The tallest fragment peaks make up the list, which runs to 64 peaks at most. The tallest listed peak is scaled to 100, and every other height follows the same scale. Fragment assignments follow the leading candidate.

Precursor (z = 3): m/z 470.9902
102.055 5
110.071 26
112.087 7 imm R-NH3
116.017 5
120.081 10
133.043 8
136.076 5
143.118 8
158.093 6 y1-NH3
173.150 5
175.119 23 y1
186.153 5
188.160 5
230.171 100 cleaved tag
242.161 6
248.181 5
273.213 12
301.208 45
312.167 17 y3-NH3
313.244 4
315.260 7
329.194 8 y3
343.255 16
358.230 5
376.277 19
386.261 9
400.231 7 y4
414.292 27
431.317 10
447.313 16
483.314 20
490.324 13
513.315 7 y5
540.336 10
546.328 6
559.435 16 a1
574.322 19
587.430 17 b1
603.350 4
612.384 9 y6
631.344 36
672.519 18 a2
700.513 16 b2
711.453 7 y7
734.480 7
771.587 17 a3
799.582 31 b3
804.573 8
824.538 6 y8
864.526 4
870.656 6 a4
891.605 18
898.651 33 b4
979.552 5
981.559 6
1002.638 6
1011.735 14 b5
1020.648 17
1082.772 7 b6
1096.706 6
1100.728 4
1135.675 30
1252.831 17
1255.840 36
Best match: [TMT6plex]-K[TMT6plex]IVVIAPGR (prob. 99%)
Mods: a TMT 6/10/11-plex tag on the N-terminus and a TMT 6/10/11-plex tag on K1; Formula: C60[13C]8H121N15[15N]2O14; Precursor mass error: -0.0 ppm; Explained intensity: 41%; Bond coverage: 7 of 8; Organism: Homo sapiens; Order not fixed by the main ion series: P7-G8

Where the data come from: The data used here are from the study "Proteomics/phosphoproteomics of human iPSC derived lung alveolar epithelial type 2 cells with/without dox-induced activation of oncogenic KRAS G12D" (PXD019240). In terms of species, the sample is from Homo sapiens. Protein digestion was performed with trypsin. MS instrument: Q Exactive HF-X. Multiply charged fragments may be listed at their singly charged m/z, since the data were charge-deconvoluted.